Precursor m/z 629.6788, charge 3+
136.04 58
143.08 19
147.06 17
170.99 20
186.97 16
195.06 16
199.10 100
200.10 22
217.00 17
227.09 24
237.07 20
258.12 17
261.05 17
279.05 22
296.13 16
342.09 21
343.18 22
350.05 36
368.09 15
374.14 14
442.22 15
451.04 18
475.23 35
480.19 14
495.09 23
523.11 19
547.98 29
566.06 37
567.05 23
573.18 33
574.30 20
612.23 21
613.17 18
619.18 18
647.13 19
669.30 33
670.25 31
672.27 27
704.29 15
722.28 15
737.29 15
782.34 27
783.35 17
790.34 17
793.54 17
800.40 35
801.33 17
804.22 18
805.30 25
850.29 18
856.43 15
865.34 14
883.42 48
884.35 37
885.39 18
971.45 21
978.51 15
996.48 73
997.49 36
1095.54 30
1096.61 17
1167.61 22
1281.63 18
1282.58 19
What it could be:
1) LIDTYDAVITIGHTVQK - confident
Formula: C85H139N21O27
Calculated mass: 1886.0149 Da
Mass error: -0.2 ppm
Intensity explained: 41%
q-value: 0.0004
Organism: Trichodesmium erythraeum
Order not shown by the fragments: T4-Y5, D6-A7, V15-Q16
Peak annotations: 147.06: y1 +K | 374.14: y3 +VQ | 475.23: y4 +T | 612.23: y5 +H | 669.30: y6 +G | 782.34: y7 +I | 883.42: y8 +T | 442.22: y8²⁺ | 996.48: y9 +I | 1095.54: y10 +V | 1281.63: y12 +DA | 227.09: b2 +LI | 342.09: b3 +D | 258.12: y2-NH3 | 978.51: y9-H2O | 199.10: a2 | 136.04: imm Y | 783.35: y7+i | 997.49: y9+i | 1096.61: y10+i

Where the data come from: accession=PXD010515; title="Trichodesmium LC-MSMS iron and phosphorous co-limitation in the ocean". Sample source (organism): Trichodesmium erythraeum IMS101. Conditions of this sample: strain: IMS101. Enzyme used for proteolysis: trypsin. Measurements were performed with Orbitrap Fusion as the instrument. Fragment m/z values are accurate only to about 0.5.